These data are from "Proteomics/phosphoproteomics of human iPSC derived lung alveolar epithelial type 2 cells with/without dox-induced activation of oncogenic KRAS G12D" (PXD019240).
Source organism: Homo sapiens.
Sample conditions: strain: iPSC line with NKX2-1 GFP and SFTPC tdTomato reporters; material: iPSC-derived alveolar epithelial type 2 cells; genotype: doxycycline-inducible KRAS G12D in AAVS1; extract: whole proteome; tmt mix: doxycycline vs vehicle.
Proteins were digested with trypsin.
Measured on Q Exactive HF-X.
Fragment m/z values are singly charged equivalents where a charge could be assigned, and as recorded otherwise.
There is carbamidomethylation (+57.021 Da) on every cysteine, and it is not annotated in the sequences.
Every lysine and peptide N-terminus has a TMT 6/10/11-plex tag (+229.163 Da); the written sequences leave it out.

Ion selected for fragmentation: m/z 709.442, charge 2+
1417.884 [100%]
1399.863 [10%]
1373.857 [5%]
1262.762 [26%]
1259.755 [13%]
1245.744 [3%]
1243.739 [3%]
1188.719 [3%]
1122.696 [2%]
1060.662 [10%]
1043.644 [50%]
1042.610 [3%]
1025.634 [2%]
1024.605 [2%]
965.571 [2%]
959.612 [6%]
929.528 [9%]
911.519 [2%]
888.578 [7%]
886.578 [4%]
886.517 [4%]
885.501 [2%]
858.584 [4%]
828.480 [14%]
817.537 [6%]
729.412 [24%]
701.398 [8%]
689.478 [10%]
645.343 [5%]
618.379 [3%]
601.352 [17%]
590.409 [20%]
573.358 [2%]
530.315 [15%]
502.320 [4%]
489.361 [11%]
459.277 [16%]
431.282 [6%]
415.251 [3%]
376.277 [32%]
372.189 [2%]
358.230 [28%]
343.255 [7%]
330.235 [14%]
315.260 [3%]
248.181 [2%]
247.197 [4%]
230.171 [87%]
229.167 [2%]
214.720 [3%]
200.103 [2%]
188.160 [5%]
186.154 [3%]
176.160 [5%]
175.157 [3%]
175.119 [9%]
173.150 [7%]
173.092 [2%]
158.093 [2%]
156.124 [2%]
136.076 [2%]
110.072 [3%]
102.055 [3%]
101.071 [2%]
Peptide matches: {"QTAAQVTLK": 0.99}
Modified residues: only the fixed ones | Elemental formula: C57[13C]8H114N14[15N]2O18 | Calculated mass: 1416.8706 Da | Bonds covered: 8 of 8 | Source protein: Core histone macro-H2A.2 (MACROH2A2, Q9P0M6) | Measured neutral mass: 1416.869 Da | Order taken from the database: none
Annotated peaks:
1417.88	precursor
230.17	cleaved tag
376.28	y1
358.23	b1
729.41	b5
590.41	y3
601.35	b4
459.28	b2
530.32	b3
330.24	a1
828.48	b6
489.36	y2
689.48	y4
1060.66	y8
929.53	b7
888.58	y6
959.61	y7
817.54	y5
431.28	a2
502.32	a3
1042.61	b8
200.10	internal-AQ
173.09	internal-TA
101.07	immonium Q
573.36	a4
911.52	b7-18
1024.61	b8-18
372.19	internal-TAAQ